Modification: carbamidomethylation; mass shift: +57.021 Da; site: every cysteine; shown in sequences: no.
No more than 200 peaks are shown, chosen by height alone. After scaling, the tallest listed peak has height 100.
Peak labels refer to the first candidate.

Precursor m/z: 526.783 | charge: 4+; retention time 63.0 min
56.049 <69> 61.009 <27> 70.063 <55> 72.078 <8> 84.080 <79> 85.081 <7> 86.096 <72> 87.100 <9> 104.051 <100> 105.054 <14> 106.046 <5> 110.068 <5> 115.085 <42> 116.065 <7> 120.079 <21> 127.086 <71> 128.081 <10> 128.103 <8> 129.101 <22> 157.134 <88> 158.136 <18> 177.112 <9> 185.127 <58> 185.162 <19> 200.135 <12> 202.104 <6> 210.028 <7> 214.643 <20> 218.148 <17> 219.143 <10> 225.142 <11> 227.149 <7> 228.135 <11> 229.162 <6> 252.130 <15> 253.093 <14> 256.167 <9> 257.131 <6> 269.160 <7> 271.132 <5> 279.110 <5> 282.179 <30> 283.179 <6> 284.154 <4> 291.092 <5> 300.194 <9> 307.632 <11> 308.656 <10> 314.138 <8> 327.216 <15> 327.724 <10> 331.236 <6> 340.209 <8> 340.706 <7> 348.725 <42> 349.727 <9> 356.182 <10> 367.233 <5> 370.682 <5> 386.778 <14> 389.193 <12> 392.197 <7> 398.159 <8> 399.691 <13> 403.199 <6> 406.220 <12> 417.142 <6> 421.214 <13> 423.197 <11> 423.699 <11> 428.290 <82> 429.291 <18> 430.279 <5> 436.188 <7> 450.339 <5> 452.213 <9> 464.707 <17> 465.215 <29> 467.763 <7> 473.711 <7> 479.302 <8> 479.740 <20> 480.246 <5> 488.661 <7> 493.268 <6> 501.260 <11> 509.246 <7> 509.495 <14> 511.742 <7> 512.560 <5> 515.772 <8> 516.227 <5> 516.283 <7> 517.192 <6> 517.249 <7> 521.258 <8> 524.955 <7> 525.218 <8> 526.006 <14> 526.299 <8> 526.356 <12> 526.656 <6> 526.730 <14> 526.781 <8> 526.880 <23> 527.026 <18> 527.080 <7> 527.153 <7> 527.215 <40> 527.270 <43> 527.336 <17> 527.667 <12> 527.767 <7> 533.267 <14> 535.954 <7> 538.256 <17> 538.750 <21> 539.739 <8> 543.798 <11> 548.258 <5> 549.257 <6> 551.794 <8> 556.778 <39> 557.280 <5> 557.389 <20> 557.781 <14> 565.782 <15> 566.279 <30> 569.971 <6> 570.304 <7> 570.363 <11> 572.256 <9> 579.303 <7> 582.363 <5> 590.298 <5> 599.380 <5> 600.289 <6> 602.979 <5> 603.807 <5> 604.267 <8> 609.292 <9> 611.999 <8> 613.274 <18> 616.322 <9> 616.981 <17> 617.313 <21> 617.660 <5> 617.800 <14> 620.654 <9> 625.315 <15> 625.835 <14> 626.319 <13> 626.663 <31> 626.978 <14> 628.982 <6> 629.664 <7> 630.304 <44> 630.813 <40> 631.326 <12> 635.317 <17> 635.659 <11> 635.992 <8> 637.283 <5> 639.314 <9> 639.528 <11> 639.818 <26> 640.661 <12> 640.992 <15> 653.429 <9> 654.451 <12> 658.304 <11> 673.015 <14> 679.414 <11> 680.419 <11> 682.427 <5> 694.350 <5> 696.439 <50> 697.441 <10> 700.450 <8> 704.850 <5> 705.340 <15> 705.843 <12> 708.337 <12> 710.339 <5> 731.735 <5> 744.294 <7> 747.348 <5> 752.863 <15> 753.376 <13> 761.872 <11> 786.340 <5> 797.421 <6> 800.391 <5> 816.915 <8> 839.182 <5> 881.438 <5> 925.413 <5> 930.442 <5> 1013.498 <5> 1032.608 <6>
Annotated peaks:
  104.051 imm M
  157.134 a2
  428.290 y4
  84.080 imm K-NH3
  86.096 imm L/I
  185.127 b2
  70.063 imm P
  696.439 y6
  630.304 b12-H2O++
  348.725 y6++
  556.778 b11-H2O++
  282.179 int PIA
  129.101 y1-H2O
  120.079 imm F
  617.313 y16+++ isotope
  214.643 y4++
  479.740 b9++
  158.136 a2 isotope
  429.291 y4 isotope
  218.148 y2
  616.981 y16+++
  565.782 b11++
  640.992 y17+++ isotope
  105.054 imm M isotope
  753.376 b14++
  640.661 y17+++
  708.337 b7
  679.414 y6-NH3
  697.441 y6 isotope
  256.167 b3
  87.100 imm L/I isotope
  300.194 y5++
  639.314 b12++
  526.781 prec++++
  340.209 y6-NH3++
  629.664 b17+++
  331.236 y3
  599.380 y5
  582.363 y5-NH3
  557.280 b11-H2O++ isotope
Shortlist:
1. AIAAEHDLHATFMPK(carb)PIAK | 90%
Modifications: carbamylation on K15
Molecular formula: C95H150N26O26S
Share of listed intensity explained: 38%
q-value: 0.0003
Species: Haloferax mediterranei

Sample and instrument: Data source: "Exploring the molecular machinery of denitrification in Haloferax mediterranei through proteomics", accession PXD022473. The analysed material came from Haloferax mediterranei ATCC 33500. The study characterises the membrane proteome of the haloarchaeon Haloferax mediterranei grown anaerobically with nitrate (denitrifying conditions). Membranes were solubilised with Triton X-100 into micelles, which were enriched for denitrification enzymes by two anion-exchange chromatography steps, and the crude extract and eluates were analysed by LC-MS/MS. Sample details: strain: R-4 (ATCC 33500); material: membrane fraction (detergent micelles); genotype: wild type; treatment: anaerobic with 50 mM nitrate (denitrifying); time: 6 days anaerobic incubation; medium: 20% salt water with 0.5% yeast extract; extract: Triton X-100 solubilised membrane proteins; method: reversed-phase peptide LC, positive ESI QTOF, Auto MS/MS. Protease: trypsin. Peptides were fragmented with CID.